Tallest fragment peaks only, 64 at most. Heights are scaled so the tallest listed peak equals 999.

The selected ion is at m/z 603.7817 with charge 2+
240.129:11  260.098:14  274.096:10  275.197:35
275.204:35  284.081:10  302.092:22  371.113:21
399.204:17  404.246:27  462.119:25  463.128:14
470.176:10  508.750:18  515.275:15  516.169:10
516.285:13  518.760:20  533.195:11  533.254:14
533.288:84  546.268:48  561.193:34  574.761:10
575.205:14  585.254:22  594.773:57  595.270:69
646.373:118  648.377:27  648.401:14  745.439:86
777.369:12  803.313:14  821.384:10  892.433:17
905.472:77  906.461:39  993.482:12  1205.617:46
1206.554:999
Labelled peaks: {"y2": 275.204, "y3": 404.246, "y4": 533.288, "y5": 646.373, "y6": 745.439, "y7": 905.472, "y9++": 546.268, "b3": 302.092, "b4": 462.119, "b5": 561.193, "b7": 803.313, "y4-H2O": 515.275, "y8-H2O++": 508.750, "b3-H2O": 284.081, "a3": 274.096, "a5": 533.195, "precursor-H2O++": 594.773, "precursor-NH3++": 595.270, "precursor": 1206.554}
Likeliest peptide: DGEC[Carbamidomethyl]VLEEKK [secure, 99%]
Modifications: carbamidomethylation on C4; Calculated monoisotopic mass: 1205.5598 Da; Error: -9.1 ppm; Bonds covered: 7 of 9; Neutral mass: 1205.549 Da

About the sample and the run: Proteolytic enzyme: trypsin.